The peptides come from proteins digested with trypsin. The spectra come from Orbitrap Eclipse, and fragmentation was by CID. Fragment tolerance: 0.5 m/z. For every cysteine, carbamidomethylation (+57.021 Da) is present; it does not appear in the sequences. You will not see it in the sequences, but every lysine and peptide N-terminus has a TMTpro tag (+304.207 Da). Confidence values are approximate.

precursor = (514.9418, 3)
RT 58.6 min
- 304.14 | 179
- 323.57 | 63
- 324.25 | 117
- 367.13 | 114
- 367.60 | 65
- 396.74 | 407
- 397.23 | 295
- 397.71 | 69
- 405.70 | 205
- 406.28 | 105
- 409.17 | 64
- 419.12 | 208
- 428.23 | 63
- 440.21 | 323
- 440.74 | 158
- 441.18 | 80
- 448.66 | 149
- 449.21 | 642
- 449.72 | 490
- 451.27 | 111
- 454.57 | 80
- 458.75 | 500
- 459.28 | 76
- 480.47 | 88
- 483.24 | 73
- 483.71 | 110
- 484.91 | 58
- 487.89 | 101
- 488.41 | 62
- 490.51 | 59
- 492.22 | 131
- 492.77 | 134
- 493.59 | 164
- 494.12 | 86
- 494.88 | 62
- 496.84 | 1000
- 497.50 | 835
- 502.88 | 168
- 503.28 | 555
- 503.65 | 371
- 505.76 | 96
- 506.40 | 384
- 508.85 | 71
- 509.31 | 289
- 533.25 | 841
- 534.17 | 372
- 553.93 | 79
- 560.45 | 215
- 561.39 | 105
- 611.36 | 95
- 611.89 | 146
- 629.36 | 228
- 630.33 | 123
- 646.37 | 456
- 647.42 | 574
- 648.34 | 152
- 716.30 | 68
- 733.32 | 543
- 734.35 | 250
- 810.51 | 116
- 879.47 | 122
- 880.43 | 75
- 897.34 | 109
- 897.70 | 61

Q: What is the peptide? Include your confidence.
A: {"IAASYSINDER": "99%"}

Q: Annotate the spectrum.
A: 304.14 [y2]; 367.13 [y6++]; 396.74 [b5-H2O++]; 405.70 [b5++]; 419.12 [y3]; 448.66 [y7++]; 449.72 [b6++]; 483.24 [y8-H2O++]; 492.22 [y8++]; 496.84 [b7-H2O++]; 505.76 [b7++]; 533.25 [y4]; 534.17 [y4 isotope]; 553.93 [b8-H2O++]; 560.45 [b3]; 561.39 [b3 isotope]; 611.36 [b9-H2O++]; 629.36 [b4-H2O]; 630.33 [b4-H2O isotope]; 646.37 [y5]; 647.42 [b4]; 648.34 [b4 isotope]; 716.30 [y6-NH3]; 733.32 [y6]; 734.35 [y6 isotope]; 810.51 [b5]; 879.47 [b6-H2O or y7-NH3]

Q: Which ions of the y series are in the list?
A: y2, y3, y4, y5, y6, y7 and y8.

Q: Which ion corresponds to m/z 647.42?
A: The signal at m/z 647.42 is annotated b4: the first 4 residues (IAAS), charge 1+.

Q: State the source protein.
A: Glutamate-binding protein of ABC transporter system (KY5_5909c, A0A291QHD0), residues 102 to 112.

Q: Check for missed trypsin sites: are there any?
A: No.